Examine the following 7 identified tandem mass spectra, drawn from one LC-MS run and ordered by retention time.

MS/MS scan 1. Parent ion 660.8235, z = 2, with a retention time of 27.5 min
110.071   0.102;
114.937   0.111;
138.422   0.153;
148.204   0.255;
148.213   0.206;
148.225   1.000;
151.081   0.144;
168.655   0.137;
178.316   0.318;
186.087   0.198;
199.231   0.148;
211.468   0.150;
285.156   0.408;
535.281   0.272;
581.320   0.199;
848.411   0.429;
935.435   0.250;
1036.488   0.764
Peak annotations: {"y4": 535.281, "y7": 848.411, "y8": 935.435, "y9": 1036.488, "b2": 186.087, "b3": 285.156}
Peptide: NAVTSPTDPQYK (90%)

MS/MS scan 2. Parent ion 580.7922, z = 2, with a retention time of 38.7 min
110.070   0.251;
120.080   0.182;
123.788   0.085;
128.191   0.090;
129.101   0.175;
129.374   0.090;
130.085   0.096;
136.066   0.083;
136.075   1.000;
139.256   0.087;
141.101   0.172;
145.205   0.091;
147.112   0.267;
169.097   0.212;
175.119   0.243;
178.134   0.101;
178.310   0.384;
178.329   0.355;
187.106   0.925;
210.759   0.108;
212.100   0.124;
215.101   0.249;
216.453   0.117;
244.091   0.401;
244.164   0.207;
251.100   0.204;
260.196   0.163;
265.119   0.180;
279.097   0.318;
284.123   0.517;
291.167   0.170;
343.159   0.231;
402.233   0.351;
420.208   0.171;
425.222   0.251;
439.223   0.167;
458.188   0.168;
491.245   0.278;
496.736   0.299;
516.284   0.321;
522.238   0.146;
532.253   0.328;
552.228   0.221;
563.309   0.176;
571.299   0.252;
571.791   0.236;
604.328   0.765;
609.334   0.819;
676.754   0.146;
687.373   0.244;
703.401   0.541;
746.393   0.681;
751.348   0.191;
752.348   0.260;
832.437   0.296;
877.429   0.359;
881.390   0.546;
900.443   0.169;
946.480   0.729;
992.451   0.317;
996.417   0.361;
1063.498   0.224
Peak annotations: {"y1": 147.112, "y3": 291.167, "y4": 420.208, "y5": 491.245, "y6": 604.328, "y7": 703.401, "y8": 832.437, "y9": 946.480, "b2": 215.101, "b4": 458.188, "y1-18": 129.101, "y1-17": 130.085, "a2": 187.106, "p-18(2+)": 571.791, "internal-VNE": 343.159}
Peptide: DVNEVIAEGSK (99%)

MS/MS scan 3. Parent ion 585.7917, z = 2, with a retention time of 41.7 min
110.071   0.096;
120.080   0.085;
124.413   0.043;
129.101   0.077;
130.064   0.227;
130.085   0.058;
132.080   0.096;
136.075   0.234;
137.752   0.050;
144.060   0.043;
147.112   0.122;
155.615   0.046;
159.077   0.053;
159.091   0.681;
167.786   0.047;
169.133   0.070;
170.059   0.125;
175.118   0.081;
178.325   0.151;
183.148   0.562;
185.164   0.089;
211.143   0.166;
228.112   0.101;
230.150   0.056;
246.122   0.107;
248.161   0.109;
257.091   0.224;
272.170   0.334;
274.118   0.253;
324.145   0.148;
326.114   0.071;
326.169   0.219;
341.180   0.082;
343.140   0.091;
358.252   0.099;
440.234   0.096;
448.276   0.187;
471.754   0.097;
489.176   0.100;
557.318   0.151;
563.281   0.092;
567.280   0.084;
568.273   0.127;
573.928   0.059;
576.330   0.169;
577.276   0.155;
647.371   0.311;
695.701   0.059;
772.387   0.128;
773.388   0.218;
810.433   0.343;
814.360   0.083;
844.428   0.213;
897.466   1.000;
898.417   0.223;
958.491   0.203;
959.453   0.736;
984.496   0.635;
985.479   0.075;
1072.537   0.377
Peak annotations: {"y1": 147.112, "y2": 248.161, "y4": 448.276, "y5": 576.330, "y6": 647.371, "y7": 810.433, "y8": 897.466, "y9": 984.496, "b2": 274.118, "y1-18": 129.101, "y1-17": 130.085, "y2-18": 230.150, "y8-18(2+)": 440.234, "b3-18": 343.140, "a2": 246.122, "p-17(2+)": 577.276, "imm(Y)": 136.075, "imm(W)": 159.091}
Peptide: WSSYAQSLTK (99%)

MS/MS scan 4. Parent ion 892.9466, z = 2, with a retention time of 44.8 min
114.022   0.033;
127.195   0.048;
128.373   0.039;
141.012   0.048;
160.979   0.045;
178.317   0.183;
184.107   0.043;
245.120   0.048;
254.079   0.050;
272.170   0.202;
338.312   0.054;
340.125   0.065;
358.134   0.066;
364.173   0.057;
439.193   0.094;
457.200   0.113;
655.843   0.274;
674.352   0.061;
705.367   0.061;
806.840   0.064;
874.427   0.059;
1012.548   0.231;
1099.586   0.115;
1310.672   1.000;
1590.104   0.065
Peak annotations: {"y6": 674.352, "y9": 1012.548, "y10": 1099.586, "y12": 1310.672, "y12(2+)": 655.843, "y13(2+)": 705.367, "y2-17": 245.120, "b5-18": 358.134, "b6-18": 457.200}
Peptide: SGSGSVPNSPQININASR (90%)

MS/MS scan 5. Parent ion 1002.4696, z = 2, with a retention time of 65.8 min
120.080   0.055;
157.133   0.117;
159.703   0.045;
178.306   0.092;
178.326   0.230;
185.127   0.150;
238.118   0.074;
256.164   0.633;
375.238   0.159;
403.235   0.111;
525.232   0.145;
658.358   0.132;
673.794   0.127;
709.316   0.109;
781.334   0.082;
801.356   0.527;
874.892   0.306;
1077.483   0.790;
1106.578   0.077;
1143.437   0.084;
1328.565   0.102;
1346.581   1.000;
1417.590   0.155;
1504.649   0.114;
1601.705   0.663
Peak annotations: {"y7": 781.334, "y10": 1077.483, "y13": 1346.581, "y13(2+)": 673.794, "y14(2+)": 709.316, "y15": 1504.649, "y16": 1601.705, "y16(2+)": 801.356, "y17(2+)": 874.892, "b2": 185.127, "b3": 256.164, "b4": 403.235, "b7": 658.358, "y13-18": 1328.565, "a2": 157.133, "a4": 375.238, "internal-PSAPGD": 525.232, "imm(F)": 120.080}
Peptide: AIAFPSAPGDPQAFEEGDGK (90%)

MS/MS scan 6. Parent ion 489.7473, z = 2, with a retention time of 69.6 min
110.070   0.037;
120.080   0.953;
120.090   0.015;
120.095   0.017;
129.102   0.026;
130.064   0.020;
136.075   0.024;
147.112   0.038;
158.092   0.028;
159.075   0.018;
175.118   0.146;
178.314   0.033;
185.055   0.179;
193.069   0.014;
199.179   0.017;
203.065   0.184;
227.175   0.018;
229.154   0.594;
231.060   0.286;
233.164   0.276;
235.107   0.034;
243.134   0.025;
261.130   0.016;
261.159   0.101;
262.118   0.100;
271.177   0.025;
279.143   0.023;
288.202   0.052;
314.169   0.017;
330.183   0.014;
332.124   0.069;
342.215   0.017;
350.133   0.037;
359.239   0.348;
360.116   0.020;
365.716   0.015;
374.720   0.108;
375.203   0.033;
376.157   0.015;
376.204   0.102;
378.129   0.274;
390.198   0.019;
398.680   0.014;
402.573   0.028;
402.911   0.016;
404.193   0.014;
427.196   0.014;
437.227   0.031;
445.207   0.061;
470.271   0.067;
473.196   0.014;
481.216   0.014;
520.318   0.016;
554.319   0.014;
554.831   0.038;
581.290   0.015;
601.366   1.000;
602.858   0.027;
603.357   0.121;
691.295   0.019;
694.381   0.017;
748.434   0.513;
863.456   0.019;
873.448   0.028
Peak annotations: {"y1": 175.118, "y2": 288.202, "y3": 359.239, "y5": 601.366, "y6": 748.434, "y6(2+)": 374.720, "y7": 863.456, "b2": 231.060, "b3": 378.129, "b6": 691.295, "y1-17": 158.092, "y2-17": 271.177, "y3-17": 342.215, "y4-18": 470.271, "y6-18(2+)": 365.716, "b3-18": 360.116, "a2": 203.065, "a3": 350.133, "internal-FL-28": 233.164, "internal-LE": 243.134, "internal-FL": 261.159, "internal-LEA": 314.169, "internal-FLE": 390.198, "imm(F)": 120.080}
Peptide: DDFLEALR (99%)

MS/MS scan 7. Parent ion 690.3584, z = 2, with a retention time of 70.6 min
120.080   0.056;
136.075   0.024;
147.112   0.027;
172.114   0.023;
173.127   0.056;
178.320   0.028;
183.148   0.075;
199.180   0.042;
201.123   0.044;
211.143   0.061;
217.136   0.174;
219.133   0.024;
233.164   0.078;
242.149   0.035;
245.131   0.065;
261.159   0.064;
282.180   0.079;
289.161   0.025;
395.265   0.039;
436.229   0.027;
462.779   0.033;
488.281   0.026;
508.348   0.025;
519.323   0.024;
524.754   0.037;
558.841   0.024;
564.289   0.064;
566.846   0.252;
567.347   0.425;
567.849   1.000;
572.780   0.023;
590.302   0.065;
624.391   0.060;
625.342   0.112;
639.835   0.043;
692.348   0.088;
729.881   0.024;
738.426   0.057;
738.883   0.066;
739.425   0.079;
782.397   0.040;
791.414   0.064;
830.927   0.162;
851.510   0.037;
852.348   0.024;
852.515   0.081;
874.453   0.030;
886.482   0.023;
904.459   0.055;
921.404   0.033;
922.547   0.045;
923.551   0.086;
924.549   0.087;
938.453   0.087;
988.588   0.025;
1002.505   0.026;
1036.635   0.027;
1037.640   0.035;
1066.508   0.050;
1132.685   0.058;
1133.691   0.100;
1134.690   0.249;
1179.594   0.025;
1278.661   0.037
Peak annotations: {"y3": 289.161, "y4": 436.229, "y6": 564.289, "y7": 692.348, "y8": 791.414, "y9": 938.453, "y10": 1066.508, "y11": 1179.594, "y11(2+)": 590.302, "b2": 201.123, "y9-64": 874.453, "y10-64": 1002.505, "a2": 173.127, "imm(F)": 120.080}
Peptide: SILQM(ox)VQGAFGGR (90%)

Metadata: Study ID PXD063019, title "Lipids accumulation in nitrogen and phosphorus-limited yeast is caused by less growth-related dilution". Species in the dataset: Yarrowia lipolytica and Rhodotorula toruloides. Sample conditions: strain: IFO0880; material: cells; method: label-free data-dependent acquisition, Orbitrap Fusion Lumos. Proteolysis was carried out with trypsin. The peptide ions were fragmented by HCD.